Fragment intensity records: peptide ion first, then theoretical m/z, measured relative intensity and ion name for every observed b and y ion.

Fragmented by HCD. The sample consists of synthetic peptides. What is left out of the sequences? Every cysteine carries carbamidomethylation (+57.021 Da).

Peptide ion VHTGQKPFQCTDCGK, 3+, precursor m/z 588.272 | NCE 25
147.113 1 y1
204.134 2 y2
237.135 48 b2
338.182 7 b3
364.165 9 y3
523.262 1 b5
556.729 5 y9^2
580.240 2 y5
620.776 4 y10^2
651.357 1 b6
684.805 1 y11^2
700.325 5 b12^2
713.316 20 y12^2
740.270 5 y6
763.840 100 y13^2
780.340 1 b13^2
808.851 2 b14^2
832.369 3 y14^2
868.329 2 y7
1112.450 9 y9

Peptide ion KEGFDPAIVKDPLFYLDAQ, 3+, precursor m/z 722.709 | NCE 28
147.076 69 y1
218.114 17 y2
333.140 7 y3
373.179 4 b7^2
446.225 5 y4
577.262 24 b5
600.817 9 b11^2
609.288 3 y5
649.343 4 b12^2
705.885 45 b13^2
745.352 16 b7
779.419 100 b14^2
858.436 24 b8
860.951 75 b15^2
917.493 24 b16^2
957.504 21 b9
975.006 44 b17^2
1010.525 32 b18^2
1200.626 6 b11

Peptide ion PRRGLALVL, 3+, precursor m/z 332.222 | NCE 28
132.102 34 y1
231.170 2 y2
234.146 1 b4^2
290.688 3 b5^2
326.206 51 b6^2
382.748 100 b7^2
432.282 21 b8^2
651.405 7 b6
764.489 11 b7

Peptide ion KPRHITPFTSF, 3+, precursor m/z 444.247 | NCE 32
166.086 100 y1
253.118 22 y2
316.703 2 b5^2
367.227 17 b6^2
382.256 2 b3
415.753 11 b7^2
489.288 17 b8^2
519.315 4 b4
539.811 6 b9^2
583.327 4 b10^2
632.399 6 b5
733.447 20 b6
977.568 3 b8

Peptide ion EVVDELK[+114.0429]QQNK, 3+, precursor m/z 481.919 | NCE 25
147.113 6 y1
229.118 8 b2
259.140 2 y4^2
261.156 13 y2
380.209 33 y5^2
389.214 13 y3
436.751 25 y6^2
501.272 19 y7^2
517.273 42 y4
558.786 100 y8^2
572.256 2 b5
608.320 91 y9^2
657.854 2 y10^2
759.411 21 y5
872.495 10 y6
1001.537 3 y7
1116.564 2 y8

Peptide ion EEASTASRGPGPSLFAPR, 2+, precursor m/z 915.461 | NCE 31
175.119 32 y1
259.092 13 b2
272.172 22 y2
330.130 8 b3
343.209 11 y3
490.277 9 y4
707.383 4 y14^2
750.900 7 y15^2
786.418 100 y16^2
832.380 21 b8
850.939 53 y17^2
889.401 12 b9
941.520 27 y9
998.542 61 y10
1340.644 7 b14
1487.713 7 b15
1558.750 19 b16
1655.802 10 b17

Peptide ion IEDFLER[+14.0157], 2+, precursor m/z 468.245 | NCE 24
189.135 4 y1
243.134 39 b2
318.177 6 y2
358.161 9 b3
431.261 10 y3
505.229 2 b4
578.330 16 y4
693.357 100 y5
822.399 44 y6